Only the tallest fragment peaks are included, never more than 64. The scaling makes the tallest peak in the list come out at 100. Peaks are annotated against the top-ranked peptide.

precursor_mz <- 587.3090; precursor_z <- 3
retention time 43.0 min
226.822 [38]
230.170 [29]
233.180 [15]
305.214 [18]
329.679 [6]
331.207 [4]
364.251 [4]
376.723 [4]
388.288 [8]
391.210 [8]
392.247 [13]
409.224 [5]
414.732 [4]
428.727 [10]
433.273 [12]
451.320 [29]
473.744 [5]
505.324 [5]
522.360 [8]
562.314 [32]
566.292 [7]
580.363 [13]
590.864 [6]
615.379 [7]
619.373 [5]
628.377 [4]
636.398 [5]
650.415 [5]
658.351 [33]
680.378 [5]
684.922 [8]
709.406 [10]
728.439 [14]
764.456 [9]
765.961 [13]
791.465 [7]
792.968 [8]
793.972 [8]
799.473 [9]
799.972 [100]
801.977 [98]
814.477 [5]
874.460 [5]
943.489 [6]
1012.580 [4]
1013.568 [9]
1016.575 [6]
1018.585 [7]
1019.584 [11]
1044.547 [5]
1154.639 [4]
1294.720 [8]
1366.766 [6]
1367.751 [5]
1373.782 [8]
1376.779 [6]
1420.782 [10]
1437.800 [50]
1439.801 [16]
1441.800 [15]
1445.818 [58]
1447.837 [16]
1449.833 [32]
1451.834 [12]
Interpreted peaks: y3 +VGR at 331.207; y6 +PTE at 658.351; y6++ at 329.679; y9 +GVE at 943.489; b1 +(tmtpro)-Q at 433.273; b2 +E at 562.314; b6 at 874.460; tag ion at 305.214
Best candidate: (tmtpro)-QEPGTGVEPTEVGR (0.90)
Molecular formula: C68[13C]7H123N19[15N]2O27
Calculated monoisotopic mass: 1758.9073 Da
Bonds covered: 6 of 13
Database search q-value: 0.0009
Order not fixed by the main ion series: P3-T5, V7-E8, P9-E11, V12-R14

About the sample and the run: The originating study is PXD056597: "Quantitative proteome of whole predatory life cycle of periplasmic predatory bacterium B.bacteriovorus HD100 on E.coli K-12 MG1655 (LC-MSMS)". The sample was taken from Bdellovibrio bacteriovorus HD100. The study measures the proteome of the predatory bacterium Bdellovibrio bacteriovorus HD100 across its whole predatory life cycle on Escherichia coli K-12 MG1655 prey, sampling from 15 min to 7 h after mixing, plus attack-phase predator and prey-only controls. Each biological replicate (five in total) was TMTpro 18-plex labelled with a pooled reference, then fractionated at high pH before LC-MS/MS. Experimental condition: strain: HD100 and K-12 MG1655; material: cell pellet; genotype: wild type; medium: Ca/HEPES buffer. Digested with trypsin. MS/MS acquired on Orbitrap Fusion Lumos.